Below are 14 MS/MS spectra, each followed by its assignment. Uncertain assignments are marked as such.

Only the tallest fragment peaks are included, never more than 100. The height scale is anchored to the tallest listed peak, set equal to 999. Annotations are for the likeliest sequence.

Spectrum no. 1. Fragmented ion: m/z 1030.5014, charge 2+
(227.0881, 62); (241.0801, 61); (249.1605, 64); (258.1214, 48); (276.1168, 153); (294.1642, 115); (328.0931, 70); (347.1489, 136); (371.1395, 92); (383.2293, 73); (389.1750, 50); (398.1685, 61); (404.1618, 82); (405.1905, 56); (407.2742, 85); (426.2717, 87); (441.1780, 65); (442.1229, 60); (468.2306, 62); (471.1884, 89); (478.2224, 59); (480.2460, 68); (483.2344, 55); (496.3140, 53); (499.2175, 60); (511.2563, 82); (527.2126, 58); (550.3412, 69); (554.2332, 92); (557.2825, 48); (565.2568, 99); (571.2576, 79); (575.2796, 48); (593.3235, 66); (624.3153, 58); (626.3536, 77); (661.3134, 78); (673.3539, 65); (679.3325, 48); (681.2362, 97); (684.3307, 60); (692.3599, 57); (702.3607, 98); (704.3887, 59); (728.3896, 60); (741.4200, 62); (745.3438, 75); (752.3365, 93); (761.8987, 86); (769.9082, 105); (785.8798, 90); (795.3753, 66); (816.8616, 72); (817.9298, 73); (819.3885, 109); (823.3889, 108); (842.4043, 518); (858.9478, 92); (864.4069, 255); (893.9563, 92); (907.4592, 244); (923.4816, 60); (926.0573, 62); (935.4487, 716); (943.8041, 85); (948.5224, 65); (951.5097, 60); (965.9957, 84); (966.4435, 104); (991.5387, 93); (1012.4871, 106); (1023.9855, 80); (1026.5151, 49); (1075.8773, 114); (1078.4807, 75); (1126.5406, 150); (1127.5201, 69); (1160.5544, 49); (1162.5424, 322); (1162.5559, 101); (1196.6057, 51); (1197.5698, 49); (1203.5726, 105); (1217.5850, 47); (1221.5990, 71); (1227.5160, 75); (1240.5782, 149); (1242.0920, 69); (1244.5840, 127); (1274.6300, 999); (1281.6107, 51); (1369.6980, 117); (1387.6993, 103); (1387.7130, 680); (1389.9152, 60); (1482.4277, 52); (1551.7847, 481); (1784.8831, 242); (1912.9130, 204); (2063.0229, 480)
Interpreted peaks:
- y_2, 276.1168
- y_10, 1196.6057
- b_2, 294.1642
- b_6, 864.4069
- b_7, 935.4487
- b_10, 1274.6300
- b_11, 1387.7130
- b_14, 1784.8831
- b_5-NH3, 684.3307
- b_11-H2O, 1369.6980
- a_7, 907.4592
- int(YYA), 398.1685
- int(LYYA), 511.2563
- int(YYAE), 527.2126
- int(PYFY), 571.2576
Interpretation: RHPYFYAPELLYYAEQ (confidence 0.65)

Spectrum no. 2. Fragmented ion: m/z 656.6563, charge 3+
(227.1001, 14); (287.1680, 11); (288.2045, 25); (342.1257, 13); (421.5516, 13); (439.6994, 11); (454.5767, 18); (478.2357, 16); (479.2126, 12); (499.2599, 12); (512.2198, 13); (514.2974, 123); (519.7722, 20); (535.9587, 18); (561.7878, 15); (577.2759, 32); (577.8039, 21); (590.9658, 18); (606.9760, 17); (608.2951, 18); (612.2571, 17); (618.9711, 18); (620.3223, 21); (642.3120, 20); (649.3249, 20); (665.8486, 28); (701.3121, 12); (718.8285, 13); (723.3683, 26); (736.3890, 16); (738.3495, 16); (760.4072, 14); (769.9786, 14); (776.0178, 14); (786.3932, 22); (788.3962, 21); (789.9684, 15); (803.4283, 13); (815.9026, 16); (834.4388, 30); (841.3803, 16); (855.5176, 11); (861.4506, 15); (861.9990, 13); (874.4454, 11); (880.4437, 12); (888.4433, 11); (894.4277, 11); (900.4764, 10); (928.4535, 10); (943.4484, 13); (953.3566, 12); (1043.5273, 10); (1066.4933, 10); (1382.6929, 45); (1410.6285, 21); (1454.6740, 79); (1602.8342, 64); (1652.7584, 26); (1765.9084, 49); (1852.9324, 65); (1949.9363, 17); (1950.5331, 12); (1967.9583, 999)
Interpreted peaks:
- y_2, 288.2045
- y_4, 514.2974
- y_8, 900.4764
- y_9++, 499.2599
- y_14, 1602.8342
- y_15, 1765.9084
- y_16, 1852.9324
- b_4, 479.2126
- b_13, 1454.6740
- y_15-H2O++, 874.4454
- p, 1967.9583
Interpretation: DSYIEVLLPLGTDPELR + a calcium ion in place of two protons (+37.947 Da) (site open) (confidence 0.90)

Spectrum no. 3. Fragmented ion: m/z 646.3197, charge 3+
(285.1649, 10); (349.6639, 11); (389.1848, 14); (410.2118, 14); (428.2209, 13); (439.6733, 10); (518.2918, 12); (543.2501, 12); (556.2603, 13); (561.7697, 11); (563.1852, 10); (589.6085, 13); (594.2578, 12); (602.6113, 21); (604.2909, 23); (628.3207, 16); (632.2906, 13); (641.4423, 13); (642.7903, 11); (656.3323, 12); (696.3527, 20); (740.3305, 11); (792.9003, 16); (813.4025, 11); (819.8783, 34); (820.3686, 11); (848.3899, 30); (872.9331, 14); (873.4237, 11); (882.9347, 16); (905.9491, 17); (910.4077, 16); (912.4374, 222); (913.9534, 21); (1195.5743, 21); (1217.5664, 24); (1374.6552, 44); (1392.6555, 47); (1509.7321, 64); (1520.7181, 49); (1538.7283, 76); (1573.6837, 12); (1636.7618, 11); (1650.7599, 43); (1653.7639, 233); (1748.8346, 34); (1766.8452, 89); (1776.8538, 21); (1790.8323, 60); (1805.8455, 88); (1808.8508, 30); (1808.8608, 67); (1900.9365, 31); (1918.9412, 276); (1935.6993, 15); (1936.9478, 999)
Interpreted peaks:
- y_4, 428.2209
- y_5, 543.2501
- y_6, 656.3323
- y_15, 1766.8452
- y_16++, 912.4374
- b_13, 1509.7321
- b_15, 1653.7639
- b_16, 1790.8323
- y_4-H2O, 410.2118
- y_15-H2O, 1748.8346
- y_16-H2O, 1805.8455
- b_15-NH3, 1636.7618
- p, 1936.9478
Interpretation: LGLDFPNLPYLIDGSHK with a calcium ion in place of two protons (+37.947 Da); the site is not settled (confidence 0.40)

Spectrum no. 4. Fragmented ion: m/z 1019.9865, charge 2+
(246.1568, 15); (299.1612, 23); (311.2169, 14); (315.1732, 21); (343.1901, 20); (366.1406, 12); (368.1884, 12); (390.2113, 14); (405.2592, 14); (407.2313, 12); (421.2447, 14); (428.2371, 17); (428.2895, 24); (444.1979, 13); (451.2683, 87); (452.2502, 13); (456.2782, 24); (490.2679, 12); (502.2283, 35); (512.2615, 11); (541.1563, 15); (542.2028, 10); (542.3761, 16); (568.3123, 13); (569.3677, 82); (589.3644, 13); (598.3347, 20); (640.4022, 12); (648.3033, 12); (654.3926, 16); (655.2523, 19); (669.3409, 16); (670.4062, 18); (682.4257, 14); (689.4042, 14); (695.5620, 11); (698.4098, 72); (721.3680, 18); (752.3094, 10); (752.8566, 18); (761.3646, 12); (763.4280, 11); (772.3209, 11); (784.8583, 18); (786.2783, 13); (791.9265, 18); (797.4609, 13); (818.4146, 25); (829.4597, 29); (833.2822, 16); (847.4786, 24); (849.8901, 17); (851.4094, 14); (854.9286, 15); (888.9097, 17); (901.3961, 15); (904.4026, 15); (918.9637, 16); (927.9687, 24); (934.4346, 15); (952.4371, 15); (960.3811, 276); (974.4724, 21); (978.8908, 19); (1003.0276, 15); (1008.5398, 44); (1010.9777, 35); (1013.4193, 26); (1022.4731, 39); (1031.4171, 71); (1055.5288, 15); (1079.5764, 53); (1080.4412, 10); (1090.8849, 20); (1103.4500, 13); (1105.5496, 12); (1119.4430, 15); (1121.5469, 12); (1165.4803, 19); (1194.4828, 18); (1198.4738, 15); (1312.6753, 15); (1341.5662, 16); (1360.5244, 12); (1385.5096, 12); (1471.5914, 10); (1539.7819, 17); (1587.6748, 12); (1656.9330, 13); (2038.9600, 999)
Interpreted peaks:
- y_3, 444.1979
- y_7, 960.3811
- y_8, 1031.4171
- y_9, 1194.4828
- b_4, 456.2782
- b_5, 569.3677
- b_6, 698.4098
- b_8, 1008.5398
- b_9, 1079.5764
- b_12-NH3++, 761.3646
- a_4, 428.2895
- p-H2O++, 1010.9777
- p, 2038.9600
Interpretation: KDVLIEFYAP(+15.99)WC(+57.02)GHC(+57.02)K (confidence 0.15); alternatively KDVLIEFYAPW(+15.99)C(+57.02)GHC(+57.02)K (confidence 0.10)

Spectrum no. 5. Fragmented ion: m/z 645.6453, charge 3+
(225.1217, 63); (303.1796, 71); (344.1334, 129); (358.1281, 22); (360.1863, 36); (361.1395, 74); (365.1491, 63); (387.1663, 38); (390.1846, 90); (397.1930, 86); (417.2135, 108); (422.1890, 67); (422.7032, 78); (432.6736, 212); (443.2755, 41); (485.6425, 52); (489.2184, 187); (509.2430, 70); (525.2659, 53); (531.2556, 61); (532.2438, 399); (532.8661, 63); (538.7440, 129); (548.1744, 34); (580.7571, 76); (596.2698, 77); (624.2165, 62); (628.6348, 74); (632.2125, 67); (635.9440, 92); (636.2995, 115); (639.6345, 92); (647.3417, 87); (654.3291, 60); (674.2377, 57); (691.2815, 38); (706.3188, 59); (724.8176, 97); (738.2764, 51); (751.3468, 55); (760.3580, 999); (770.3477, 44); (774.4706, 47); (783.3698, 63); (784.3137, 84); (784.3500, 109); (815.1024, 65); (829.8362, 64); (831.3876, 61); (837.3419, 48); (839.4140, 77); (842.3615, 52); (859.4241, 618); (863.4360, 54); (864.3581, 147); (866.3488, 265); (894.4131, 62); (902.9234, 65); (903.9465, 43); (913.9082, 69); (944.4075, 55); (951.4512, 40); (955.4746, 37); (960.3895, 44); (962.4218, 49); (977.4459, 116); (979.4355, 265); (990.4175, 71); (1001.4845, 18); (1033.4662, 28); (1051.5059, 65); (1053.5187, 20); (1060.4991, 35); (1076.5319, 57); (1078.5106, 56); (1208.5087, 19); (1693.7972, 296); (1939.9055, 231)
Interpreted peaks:
- y_2, 303.1796
- y_3, 417.2135
- y_4, 532.2438
- y_6, 760.3580
- y_7, 859.4241
- y_13++, 783.3698
- y_14, 1693.7972
- b_7, 864.3581
- b_8, 977.4459
- b_9, 1076.5319
- y_15-NH3++, 902.9234
- b_2-NH3, 225.1217
Interpretation: LQQELDDLVVDLDNQR with a sodium ion in place of a proton (+21.982 Da); the site is not settled (confidence 0.90)
Source protein: Myosin-11 (Myh11, O08638); Location: 1425-1440; Taxon: Mus musculus

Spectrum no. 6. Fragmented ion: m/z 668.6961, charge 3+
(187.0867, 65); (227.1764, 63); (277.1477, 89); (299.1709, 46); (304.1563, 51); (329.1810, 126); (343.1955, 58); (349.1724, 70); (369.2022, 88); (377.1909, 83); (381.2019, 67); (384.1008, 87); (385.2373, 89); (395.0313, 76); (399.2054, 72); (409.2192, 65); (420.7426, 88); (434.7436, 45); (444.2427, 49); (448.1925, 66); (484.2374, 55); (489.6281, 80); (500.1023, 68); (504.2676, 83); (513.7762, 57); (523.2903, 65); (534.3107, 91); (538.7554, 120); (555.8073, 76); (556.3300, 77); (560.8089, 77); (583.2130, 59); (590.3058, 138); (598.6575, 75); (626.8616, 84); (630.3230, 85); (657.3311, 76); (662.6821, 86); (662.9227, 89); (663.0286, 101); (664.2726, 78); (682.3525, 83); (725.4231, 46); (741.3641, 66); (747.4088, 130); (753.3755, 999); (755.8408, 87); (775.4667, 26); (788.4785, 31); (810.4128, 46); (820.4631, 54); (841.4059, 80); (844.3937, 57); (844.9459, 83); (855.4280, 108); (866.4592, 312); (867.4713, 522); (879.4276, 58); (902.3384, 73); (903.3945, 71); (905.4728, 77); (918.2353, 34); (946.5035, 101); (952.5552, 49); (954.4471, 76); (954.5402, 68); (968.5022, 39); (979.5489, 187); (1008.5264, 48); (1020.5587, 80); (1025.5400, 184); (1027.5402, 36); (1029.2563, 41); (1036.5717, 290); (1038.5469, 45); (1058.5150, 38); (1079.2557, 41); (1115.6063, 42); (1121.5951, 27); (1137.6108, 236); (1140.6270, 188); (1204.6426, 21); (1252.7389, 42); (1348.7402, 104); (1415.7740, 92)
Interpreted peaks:
- y_3, 349.1724
- y_5, 590.3058
- y_6, 753.3755
- y_6++, 377.1909
- y_7, 866.4592
- y_8, 979.5489
- y_9, 1036.5717
- y_10, 1137.6108
- b_5, 657.3311
- b_7, 867.4713
- b_8, 968.5022
- b_9, 1025.5400
- y_4-H2O, 444.2427
- b_9-NH3, 1008.5264
- b_9-H2O++, 504.2676
- b_10-NH3, 1121.5951
- b_10-H2O++, 560.8089
- p-H2O+++, 662.6821
- p-NH3+++, 663.0286
- int(IL), 227.1764
Interpretation: LWNKDPLTGILYQIN(+0.98)SK (confidence 0.85); alternatively LWNKDPLTGILYQ(+0.98)INSK (confidence 0.10)
Elemental formula: C93H146N22O27; Precursor error: -3.1 ppm; Matched intensity: 44%; Source protein: Macrophage mannose receptor 1 (Mrc1, Q61830); Location: 219-235; Taxon: Mus musculus

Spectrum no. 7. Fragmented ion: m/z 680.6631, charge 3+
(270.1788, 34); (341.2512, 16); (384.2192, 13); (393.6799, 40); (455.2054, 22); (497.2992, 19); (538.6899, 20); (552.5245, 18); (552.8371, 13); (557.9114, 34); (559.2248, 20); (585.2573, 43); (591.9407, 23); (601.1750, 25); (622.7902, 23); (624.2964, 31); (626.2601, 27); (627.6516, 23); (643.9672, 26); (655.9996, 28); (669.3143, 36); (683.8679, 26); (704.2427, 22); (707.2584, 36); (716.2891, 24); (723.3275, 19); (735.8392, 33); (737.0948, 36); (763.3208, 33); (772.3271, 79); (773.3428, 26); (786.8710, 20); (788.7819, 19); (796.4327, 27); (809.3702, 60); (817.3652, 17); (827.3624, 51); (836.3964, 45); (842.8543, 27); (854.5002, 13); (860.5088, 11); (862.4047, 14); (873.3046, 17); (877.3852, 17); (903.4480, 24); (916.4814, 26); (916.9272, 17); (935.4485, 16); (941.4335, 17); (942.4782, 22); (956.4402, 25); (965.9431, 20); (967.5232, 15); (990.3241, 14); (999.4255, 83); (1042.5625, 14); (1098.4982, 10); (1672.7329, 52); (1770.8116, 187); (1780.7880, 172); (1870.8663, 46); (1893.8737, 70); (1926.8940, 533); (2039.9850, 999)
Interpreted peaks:
- y_6, 796.4327
- y_8, 1042.5625
- y_14, 1770.8116
- y_15++, 935.4485
- y_16, 1926.8940
- b_3, 270.1788
- b_5, 497.2992
- b_15, 1780.7880
- b_16, 1893.8737
- y_13-H2O++, 827.3624
- y_14-NH3++, 877.3852
- p, 2039.9850
Interpretation: IGVVQFSNDVFPEFYLK + a calcium ion in place of two protons (+37.947 Da) (site open) (confidence 0.90)
Source protein: Collagen alpha-3(VI) chain (Col6a3, E9PWQ3); Location: 1472-1488; Taxon: Mus musculus

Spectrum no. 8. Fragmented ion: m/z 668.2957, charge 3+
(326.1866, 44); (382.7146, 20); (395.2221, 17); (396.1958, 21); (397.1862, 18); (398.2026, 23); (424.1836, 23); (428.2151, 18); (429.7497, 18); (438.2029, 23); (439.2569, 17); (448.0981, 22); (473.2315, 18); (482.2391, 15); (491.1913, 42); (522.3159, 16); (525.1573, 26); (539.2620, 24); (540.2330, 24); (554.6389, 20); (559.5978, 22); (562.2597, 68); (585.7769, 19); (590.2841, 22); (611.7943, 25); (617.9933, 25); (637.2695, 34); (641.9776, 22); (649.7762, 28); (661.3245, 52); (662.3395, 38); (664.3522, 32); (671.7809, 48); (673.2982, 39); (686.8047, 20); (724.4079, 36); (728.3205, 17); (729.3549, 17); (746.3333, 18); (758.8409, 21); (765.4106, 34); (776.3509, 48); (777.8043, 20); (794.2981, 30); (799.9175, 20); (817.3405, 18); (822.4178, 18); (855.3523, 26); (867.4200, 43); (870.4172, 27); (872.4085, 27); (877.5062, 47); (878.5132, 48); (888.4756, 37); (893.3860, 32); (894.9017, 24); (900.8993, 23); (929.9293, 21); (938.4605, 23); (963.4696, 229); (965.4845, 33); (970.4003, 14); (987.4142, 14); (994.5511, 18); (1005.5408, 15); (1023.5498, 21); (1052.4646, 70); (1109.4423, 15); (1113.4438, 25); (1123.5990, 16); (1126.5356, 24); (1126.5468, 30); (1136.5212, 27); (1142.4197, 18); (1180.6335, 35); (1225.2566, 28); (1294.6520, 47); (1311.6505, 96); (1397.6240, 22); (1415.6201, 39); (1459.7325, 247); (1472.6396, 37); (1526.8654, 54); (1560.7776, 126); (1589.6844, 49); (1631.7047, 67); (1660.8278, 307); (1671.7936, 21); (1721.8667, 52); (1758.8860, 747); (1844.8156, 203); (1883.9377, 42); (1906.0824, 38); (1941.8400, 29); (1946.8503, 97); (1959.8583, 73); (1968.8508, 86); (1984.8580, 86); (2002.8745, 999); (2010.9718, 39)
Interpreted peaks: nothing assigned
Interpretation: no confident match

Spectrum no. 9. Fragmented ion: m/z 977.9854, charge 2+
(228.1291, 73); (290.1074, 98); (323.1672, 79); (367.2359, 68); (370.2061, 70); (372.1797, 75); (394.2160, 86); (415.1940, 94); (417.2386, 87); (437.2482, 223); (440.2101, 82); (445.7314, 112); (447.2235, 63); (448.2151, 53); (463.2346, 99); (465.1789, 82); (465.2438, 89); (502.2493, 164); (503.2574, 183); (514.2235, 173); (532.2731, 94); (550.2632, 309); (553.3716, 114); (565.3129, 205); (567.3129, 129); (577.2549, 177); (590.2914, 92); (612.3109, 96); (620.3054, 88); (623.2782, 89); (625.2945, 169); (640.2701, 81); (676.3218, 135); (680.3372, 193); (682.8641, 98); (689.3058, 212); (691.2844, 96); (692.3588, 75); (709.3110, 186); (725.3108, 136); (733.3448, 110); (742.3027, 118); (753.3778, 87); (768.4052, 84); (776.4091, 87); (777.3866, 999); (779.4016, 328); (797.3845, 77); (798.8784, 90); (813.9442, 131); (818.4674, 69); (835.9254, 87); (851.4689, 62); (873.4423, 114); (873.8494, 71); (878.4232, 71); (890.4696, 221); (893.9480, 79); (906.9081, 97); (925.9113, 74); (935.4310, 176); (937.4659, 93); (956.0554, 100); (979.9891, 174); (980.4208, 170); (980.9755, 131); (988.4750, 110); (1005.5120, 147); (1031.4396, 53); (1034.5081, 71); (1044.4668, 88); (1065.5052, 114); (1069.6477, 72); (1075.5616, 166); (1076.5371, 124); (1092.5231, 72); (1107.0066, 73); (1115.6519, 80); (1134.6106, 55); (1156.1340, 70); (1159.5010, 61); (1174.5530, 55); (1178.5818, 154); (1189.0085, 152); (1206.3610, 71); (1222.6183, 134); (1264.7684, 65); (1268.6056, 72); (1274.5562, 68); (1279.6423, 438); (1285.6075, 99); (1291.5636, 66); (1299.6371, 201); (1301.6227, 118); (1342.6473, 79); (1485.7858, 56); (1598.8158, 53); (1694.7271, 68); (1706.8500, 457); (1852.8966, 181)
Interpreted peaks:
- y_3, 437.2482
- y_4, 565.3129
- y_5, 680.3372
- y_6, 777.3866
- y_7, 890.4696
- y_9, 1075.5616
- y_10, 1222.6183
- y_11, 1279.6423
- y_14, 1598.8158
- b_5, 577.2549
- b_6, 676.3218
- b_7, 733.3448
- b_10, 1065.5052
- b_11, 1178.5818
- y_7-NH3, 873.4423
- int(NLPN(+0.98)), 440.2101
Interpretation: NLEGYVGFANLPN(+0.98)QVYR (confidence 0.95); alternatively NLEGYVGFANLPNQ(+0.98)VYR (confidence 0.05)
Elemental formula: C89H131N23O27; Precursor error: -1.1 ppm; Matched intensity: 28%; Source protein: Septin-7 (Septin7, O55131); Location: 25-41; Taxon: Mus musculus

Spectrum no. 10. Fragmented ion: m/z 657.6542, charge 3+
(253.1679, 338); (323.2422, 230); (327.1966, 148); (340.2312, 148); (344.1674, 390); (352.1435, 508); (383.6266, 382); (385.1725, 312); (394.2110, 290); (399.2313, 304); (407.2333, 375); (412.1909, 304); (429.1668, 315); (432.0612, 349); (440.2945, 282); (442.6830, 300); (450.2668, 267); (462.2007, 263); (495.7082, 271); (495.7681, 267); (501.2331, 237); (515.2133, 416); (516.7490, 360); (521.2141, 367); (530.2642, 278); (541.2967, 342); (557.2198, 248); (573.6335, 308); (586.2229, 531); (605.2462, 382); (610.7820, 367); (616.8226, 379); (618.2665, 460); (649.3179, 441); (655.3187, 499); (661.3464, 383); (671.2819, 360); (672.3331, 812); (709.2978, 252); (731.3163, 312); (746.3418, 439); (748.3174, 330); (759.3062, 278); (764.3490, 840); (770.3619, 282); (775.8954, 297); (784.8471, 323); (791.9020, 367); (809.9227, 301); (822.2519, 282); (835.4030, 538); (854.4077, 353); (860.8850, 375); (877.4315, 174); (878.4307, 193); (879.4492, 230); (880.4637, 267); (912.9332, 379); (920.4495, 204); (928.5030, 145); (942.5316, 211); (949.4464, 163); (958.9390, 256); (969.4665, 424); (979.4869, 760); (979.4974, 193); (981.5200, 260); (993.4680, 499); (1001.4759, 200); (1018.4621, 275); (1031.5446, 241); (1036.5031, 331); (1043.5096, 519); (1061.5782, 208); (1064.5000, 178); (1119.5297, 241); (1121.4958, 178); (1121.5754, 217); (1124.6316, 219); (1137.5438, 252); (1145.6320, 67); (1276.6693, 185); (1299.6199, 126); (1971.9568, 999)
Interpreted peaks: nothing assigned
Interpretation: unknown

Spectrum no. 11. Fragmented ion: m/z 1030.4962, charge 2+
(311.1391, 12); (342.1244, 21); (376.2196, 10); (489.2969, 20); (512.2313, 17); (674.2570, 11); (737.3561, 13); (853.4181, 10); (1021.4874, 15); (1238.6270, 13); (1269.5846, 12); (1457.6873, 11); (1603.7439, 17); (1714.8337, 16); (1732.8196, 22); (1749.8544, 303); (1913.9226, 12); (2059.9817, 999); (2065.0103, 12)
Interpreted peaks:
- y_3, 376.2196
- y_10, 1238.6270
- y_15, 1749.8544
- b_2, 311.1391
- y_15-NH3, 1732.8196
- p-H2O++, 1021.4874
- p, 2059.9817
Interpretation: FYPEDVAEELIQDITQK + a sodium ion in place of a proton (+21.982 Da) (site open) (confidence 0.40)

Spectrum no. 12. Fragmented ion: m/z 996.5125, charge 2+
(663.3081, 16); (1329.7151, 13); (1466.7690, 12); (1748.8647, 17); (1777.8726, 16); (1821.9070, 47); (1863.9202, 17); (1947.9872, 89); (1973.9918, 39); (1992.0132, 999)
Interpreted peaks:
- y_12, 1329.7151
- y_13, 1466.7690
- y_16, 1821.9070
- b_6, 663.3081
- b_16, 1748.8647
- p, 1992.0132
Interpretation: VAPEEHPVLLTEAPLNPK + a potassium ion in place of a proton (+37.956 Da) (site open) (confidence 0.40)

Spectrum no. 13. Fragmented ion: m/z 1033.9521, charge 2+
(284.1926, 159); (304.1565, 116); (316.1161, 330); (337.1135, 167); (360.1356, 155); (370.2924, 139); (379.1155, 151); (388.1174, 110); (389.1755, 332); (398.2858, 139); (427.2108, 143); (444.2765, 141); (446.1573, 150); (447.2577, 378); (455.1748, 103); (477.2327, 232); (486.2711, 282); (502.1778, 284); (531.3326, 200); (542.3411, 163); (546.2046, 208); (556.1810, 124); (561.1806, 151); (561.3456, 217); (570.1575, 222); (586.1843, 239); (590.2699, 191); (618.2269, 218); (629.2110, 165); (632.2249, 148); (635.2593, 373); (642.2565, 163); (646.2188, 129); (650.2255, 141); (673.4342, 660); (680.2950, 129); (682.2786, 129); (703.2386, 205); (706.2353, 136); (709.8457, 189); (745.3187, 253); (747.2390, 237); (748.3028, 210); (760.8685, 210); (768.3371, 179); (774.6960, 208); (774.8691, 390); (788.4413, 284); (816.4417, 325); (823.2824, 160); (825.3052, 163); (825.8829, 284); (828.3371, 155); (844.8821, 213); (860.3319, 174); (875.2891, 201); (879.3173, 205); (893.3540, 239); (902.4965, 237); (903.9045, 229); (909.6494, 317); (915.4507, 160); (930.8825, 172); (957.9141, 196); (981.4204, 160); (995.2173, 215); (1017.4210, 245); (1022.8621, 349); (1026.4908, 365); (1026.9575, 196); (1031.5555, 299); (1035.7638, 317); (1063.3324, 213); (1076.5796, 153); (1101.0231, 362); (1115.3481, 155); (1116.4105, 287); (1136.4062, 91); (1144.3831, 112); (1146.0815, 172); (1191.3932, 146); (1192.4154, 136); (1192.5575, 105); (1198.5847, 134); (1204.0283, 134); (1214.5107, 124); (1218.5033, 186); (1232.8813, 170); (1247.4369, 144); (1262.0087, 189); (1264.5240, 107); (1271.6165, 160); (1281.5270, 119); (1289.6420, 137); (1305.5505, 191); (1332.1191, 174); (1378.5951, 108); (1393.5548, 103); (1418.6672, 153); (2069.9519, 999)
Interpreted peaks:
- b_3, 284.1926
- b_6, 673.4342
- b_7, 788.4413
- b_8, 902.4965
- b_9, 1031.5555
- b_11, 1289.6420
- b_12, 1418.6672
- y_5-H2O, 502.1778
- b_5-H2O, 542.3411
- b_11-H2O, 1271.6165
Interpretation: VALLYLDNEEEEEEEGEG (confidence 0.70)

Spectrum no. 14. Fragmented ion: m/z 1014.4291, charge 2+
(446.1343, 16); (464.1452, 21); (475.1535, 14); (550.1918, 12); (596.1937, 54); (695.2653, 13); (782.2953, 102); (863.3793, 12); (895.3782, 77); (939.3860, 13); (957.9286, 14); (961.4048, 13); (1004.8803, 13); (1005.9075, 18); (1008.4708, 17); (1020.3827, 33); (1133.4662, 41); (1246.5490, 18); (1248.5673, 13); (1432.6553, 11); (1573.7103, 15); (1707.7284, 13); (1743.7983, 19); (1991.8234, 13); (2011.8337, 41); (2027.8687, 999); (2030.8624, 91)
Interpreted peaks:
- y_5, 596.1937
- y_6, 695.2653
- y_7, 782.2953
- y_8, 895.3782
- y_9, 1008.4708
- b_4, 475.1535
- b_8, 1020.3827
- b_9, 1133.4662
- b_10, 1246.5490
- b_12, 1432.6553
- b_14, 1707.7284
- y_4-NH3, 464.1452
- b_16-H2O++, 939.3860
- p-NH3++, 1005.9075
Interpretation: GQC(+57.02)EKC(+57.02)QEILSVDC(+57.02)STN (confidence 0.90)
Elemental formula: C78H130N24O33S3; Precursor error: +2.1 ppm; Matched intensity: 26%; Source protein: Clusterin (Clu, Q06890); Location: 299-315; Taxon: Mus musculus

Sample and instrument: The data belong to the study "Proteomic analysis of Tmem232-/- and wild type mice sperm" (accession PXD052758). Organism(s): Mus musculus. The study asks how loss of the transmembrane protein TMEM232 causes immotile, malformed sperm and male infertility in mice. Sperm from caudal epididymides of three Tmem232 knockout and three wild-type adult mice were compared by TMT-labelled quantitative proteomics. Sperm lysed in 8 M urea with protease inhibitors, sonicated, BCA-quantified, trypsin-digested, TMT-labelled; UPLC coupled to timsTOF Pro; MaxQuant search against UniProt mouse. The digestion used trypsin. Run on timsTOF Pro. Multiply charged fragments may be listed at their singly charged m/z, since the data were charge-deconvoluted.